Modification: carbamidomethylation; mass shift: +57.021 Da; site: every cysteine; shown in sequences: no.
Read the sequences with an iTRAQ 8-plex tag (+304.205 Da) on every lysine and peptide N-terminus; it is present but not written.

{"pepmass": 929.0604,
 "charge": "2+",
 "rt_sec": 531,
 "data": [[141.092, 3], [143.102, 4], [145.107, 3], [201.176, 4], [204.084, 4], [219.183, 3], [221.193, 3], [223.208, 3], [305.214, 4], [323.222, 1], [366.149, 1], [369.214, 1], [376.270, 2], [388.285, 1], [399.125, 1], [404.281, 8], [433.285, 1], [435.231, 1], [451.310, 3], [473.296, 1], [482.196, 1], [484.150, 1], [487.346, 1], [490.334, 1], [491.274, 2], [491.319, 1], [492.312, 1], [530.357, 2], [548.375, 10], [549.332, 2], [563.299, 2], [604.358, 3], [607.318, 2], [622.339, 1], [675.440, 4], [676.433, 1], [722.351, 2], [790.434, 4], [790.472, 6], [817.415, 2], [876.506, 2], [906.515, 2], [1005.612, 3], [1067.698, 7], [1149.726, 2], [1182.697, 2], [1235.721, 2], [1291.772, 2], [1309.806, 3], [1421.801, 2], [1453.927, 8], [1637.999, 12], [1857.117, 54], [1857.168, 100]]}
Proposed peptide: VSLADSKPK (99%)
Modified residues: only the fixed ones; Elemental formula: C62[13C]21H145N20[15N]3O23; Error: -23.5 ppm; Intensity explained: 50%; Backbone bonds with an ion: 6 of 8; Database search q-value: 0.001
Interpreted peaks: whole tag at 305.214, b(1) at 404.281, y(1) at 451.310, b(2)-H2O at 473.296, b(2) at 491.319, y(2) at 548.375, b(4) at 675.440, b(5) at 790.472, y(4) at 1067.698, b(7)-H2O at 1291.772, b(7) at 1309.806, precursor at 1857.168

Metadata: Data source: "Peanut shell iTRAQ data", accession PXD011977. Origin (species): Arachis hypogaea. Conditions of this sample: run type: fraction series; material: shell; extract: high-pH reversed-phase peptide fraction; itraq channels: mixed treatment conditions. enzyme=trypsin. Acquired on TripleTOF 5600.